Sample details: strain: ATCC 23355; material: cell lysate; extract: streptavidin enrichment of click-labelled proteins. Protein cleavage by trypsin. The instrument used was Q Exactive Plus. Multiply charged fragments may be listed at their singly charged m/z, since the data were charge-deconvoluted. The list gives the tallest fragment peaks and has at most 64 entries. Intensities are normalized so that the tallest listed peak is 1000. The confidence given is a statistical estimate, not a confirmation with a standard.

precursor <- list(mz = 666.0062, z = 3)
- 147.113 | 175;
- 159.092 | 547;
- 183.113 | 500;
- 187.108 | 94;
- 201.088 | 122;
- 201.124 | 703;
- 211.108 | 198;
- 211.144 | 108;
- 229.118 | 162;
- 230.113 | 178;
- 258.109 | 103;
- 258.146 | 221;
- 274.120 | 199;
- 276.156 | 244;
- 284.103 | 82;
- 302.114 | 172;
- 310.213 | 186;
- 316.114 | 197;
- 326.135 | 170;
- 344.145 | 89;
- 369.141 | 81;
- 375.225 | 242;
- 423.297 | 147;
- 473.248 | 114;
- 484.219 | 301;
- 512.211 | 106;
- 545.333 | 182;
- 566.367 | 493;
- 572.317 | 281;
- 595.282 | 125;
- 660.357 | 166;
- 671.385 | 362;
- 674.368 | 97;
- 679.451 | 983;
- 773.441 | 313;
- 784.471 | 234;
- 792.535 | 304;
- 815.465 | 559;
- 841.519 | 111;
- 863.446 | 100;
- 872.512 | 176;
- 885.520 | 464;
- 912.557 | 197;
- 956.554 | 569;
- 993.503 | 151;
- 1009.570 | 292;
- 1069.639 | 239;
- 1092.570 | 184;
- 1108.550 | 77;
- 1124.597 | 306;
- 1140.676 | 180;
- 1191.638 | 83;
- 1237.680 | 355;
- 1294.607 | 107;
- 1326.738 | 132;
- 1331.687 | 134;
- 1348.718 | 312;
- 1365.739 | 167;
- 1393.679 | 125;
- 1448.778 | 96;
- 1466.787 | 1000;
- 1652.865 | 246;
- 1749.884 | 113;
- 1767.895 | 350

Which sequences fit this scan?
EVDWTQLDHVIDAVVEK
Probability: 0.99
Not ruled out: none found

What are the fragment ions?
y1: 147.113
Imm-W: 159.092
a2: 201.124
b2-H2O: 211.108
b2: 229.118
internal-TQ: 230.113
y2-H2O: 258.146
internal-DW-CO: 274.120
y2: 276.156
internal-DW: 302.114
b3-H2O: 326.135
b3: 344.145
y3: 375.225
b4-H2O: 512.211
y5: 545.333
y6: 660.357
y12-H2O^2: 674.368
y7: 773.441
y8: 872.512
y9: 1009.570
y10: 1124.597
y11: 1237.680
y12-NH3: 1348.718
y12: 1365.739
y13-H2O: 1448.778
y13: 1466.787
y14: 1652.865
y15-H2O: 1749.884
y15: 1767.895

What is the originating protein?
NADH-quinone oxidoreductase (DM877_10780, A0A4Q2EBA4), residues 664 to 680 (other genes whose proteins hold it: 6).

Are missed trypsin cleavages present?
No.